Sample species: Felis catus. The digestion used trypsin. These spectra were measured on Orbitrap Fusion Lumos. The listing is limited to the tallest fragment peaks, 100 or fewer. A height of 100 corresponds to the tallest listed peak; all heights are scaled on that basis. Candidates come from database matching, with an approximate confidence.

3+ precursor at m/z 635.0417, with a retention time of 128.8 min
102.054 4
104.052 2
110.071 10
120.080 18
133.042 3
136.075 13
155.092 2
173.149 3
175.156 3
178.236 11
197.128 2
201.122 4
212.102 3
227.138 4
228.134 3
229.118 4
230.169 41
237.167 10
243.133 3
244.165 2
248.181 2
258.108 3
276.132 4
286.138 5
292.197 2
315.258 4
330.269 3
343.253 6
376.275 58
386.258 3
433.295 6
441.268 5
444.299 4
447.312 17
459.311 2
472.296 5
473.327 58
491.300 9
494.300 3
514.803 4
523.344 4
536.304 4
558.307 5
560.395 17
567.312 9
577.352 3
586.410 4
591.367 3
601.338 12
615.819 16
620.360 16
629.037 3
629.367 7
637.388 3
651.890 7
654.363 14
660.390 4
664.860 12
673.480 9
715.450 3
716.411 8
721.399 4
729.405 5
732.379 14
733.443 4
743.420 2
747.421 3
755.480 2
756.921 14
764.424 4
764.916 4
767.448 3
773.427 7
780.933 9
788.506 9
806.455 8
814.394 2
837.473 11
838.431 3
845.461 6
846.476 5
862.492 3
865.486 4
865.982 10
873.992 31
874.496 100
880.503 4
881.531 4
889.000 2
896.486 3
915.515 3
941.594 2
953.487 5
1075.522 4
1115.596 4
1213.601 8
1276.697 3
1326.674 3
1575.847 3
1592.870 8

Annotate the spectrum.
y1 +K[TMT6plex] 376.275, y2 +A 447.312, y3 +L 560.395, y4 +I 673.480, y5 +D 788.506, y9^2+ 651.890, y10^2+ +E 716.411, y11^2+ +E 780.933, b1 +[TMT6plex]-L 343.253, b2 +E 472.296, b3 +E 601.338, b4 +M 732.379, b5 +L 845.461, b7 +NR 1115.596, b7^2+ 558.307, b8^2+ +D 615.819, b11^2+ +ILA 764.424, b8-17 1213.601, a1 315.258, a2 444.299, p-18^3+ 629.037, p-17^3+ 629.367, imm E 102.054, imm M 104.052, tag ion 230.169

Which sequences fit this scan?
[TMT6plex]-LEEMLNRDILAK[TMT6plex], probability 0.99